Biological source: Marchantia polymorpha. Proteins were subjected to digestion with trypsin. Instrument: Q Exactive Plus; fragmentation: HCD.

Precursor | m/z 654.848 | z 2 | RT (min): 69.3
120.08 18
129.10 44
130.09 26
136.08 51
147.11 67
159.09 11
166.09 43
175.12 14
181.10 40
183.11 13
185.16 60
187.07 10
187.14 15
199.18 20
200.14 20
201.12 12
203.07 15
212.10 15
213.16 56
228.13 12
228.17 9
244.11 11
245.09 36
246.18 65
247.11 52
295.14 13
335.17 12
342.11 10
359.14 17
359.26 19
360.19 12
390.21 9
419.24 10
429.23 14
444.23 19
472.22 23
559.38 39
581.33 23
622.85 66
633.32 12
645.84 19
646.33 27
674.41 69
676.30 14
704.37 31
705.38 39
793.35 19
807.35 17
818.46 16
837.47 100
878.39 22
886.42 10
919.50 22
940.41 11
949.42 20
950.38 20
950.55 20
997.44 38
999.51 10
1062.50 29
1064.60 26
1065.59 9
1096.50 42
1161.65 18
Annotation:
y1 +K: 147.11
y2 +V: 246.18
y3 +I: 359.26
y5 +SL: 559.38
y6 +N[Deamidated]: 674.41
y7 +Y: 837.47
y7++: 419.24
y8 +I: 950.55
y9 +N: 1064.60
y10 +P: 1161.65
y10++: 581.33
b2 +M[Oxidation]P: 245.09
b3 +N: 359.14
b4 +I: 472.22
y1-H2O: 129.10
y1-NH3: 130.09
y2-H2O: 228.17
b2-CH4SO: 181.10
b3-CH4SO: 295.14
b3-NH3: 342.11
b9-CH4SO: 999.51
a4: 444.23
precursor-CH4SO++: 622.85
precursor-H2O++: 645.84
precursor-NH3++: 646.33
N[Deamidated]SLI internal: 429.23
Imm-Y: 136.08
Matches: {"M[Oxidation]PNIYN[Deamidated]SLIVK": "very high"}
Modified residues: oxidation on M1 and deamidation on N6
Elemental formula: C59H97N13O18S
Calculated mass: 1307.6795 Da
Explained intensity: 52%
Bonds covered: 9 of 10
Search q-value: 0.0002
Residues whose order the peaks leave open: S7-L8